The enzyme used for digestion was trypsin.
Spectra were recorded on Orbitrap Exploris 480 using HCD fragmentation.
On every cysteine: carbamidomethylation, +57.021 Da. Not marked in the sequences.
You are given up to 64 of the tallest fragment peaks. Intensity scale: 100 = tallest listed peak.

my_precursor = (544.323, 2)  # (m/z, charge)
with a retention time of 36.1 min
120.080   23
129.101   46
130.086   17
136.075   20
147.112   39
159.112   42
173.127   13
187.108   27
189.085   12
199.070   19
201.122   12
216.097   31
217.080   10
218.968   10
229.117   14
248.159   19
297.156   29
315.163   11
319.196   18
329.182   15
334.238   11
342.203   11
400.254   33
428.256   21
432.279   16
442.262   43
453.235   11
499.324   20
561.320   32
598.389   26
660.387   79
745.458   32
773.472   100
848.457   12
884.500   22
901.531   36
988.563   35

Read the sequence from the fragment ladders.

Taking the precursor at m/z 544.323 with its charge of 2+, we get a neutral mass of 1086.631 Da.

y series from the C-terminal end, starting value H2O + H+ (19.018):
y1 147.112: +128.094 = K
y2 248.159: +101.047 = T
y3 319.196: +71.037 = A
y4 432.279: +113.083 = L/I
y5 561.320: +129.041 = E
y6 660.387: +99.067 = V
y7 773.472: +113.085 = L/I
y8 901.531: +128.059 = Q
y9 988.563: +87.032 = S
Beyond the last y ion, up to the whole peptide (MH+): 99.08 = V

b-ion ladder, read starting at the N-terminus, from a single proton (1.007):
b2 187.108: +186.101 = a gap that may be S + V (this step gives no order)
b3 315.163: +128.055 = Q

This spectrum was matched to VSQLVELATK, which has a computed mass of 1086.628 Da. Caveat: nothing in these steps tells L from I.

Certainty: 0.99
Ion assignments:
773.47: y7
660.39: y6
129.10: y1-H2O
442.26: y8-H2O^2
159.11: a2
147.11: y1
901.53: y8
988.56: y9
561.32: y5
216.10: internal-SQ
297.16: b3-H2O
187.11: b2
884.50: y8-NH3
248.16: y2
319.20: y3
130.09: y1-NH3
432.28: y4
329.18: internal-SQL
229.12: internal-VE
201.12: internal-VE-CO
315.16: b3
342.20: internal-LVE